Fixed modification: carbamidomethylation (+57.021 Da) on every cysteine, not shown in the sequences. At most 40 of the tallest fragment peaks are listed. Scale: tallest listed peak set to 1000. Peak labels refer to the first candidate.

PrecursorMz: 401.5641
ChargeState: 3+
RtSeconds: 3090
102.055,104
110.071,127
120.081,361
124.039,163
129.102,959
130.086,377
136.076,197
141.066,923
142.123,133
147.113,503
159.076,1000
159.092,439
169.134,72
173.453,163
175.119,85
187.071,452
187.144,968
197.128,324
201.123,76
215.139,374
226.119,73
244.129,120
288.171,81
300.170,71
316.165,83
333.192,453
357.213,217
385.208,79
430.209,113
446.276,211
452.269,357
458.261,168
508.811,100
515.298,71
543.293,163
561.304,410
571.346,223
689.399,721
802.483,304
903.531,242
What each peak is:
147.113 y1+ +K
333.192 y2+ +W
446.276 y3+ +I
561.304 y4+ +D
689.399 y5+ +K
802.483 y6+ +I
903.531 y7+ +T
452.269 y7++
508.811 y8++ +I
187.071 b2+ +GE
129.102 y1-H2O+
130.086 y1-NH3+
316.165 y2-NH3+
543.293 y4-H2O+
159.076 a2+
187.144 internal IT-CO
197.128 internal IT-H2O
215.139 internal IT
244.129 internal KD
300.170 internal IW
357.213 internal IKD
458.261 internal TIKD
102.055 E immonium
159.092 W immonium
Peptide: GEITIKDIWK
Reliability: confident, 99%
Mods: none
Elemental formula: C56H91N13O16
Calculated monoisotopic mass: 1201.6707 Da
Explained intensity: 76%
Bonds covered: 8 of 9
From protein: Aldehyde oxidoreductase (SMUL_2101, A0AA86AMD8)
Organism: Sulfurospirillum multivorans

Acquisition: Species in the dataset: Sulfurospirillum multivorans and Sulfurospirillum cavolei NBRC 109482. Recorded for this sample: material: cells; extract: crude extract, short SDS gel cleanup. Digestion: trypsin. The spectra come from Orbitrap Fusion, and fragmentation was by HCD.